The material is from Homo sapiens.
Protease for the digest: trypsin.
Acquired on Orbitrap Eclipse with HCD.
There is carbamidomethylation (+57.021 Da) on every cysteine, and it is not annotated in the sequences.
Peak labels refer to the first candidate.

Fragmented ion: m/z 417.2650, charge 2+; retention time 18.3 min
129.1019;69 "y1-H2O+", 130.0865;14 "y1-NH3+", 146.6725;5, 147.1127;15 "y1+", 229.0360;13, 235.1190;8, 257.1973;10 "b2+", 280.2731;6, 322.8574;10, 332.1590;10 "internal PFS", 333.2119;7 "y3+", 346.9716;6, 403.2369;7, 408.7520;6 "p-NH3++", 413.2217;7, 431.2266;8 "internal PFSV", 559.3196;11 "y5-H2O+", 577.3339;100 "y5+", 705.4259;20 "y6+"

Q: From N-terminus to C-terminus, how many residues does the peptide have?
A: It has 7 residues.

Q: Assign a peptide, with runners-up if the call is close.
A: KKPFSVK 0.95

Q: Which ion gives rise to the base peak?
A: At m/z 577.3339: y5+, corresponding to the last 5 residues (PFSVK), charge 1+.